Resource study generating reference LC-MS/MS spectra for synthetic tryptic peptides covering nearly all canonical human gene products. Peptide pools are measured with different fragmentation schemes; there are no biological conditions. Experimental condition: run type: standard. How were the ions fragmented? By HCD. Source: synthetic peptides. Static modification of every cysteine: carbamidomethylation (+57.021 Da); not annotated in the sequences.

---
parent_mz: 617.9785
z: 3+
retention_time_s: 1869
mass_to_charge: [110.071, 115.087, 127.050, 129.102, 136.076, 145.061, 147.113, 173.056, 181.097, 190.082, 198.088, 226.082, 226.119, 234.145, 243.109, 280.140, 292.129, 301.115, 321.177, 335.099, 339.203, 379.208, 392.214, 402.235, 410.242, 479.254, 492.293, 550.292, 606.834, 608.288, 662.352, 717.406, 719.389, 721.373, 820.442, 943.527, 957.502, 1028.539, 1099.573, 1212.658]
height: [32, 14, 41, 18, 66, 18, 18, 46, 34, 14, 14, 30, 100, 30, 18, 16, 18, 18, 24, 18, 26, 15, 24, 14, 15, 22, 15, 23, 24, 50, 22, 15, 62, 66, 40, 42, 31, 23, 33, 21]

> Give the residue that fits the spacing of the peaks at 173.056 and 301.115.
Observed 128.059, residue mass 128.059, matched to glutamine (Q).

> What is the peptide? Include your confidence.
1) GDQNPQIAAHVISEASSK (prob. 0.99)

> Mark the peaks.
147.11 y1; 234.15 y2; 321.18 y3; 392.21 y4; 608.29 y6; 721.37 y7; 820.44 y8; 957.50 y9; 479.25 y9 2+; 1028.54 y10; 1099.57 y11; 550.29 y11 2+; 1212.66 y12; 606.83 y12 2+; 719.39 y14 2+; 173.06 b2; 301.12 b3; 129.10 y1-H2O; 662.35 y13-NH3 2+; 145.06 a2; 226.12 int(PQ); 243.11 int(QN); 280.14 int(AAH); 339.20 int(PQI); 379.21 int(AAHV); 410.24 int(PQIA); 110.07 immonium H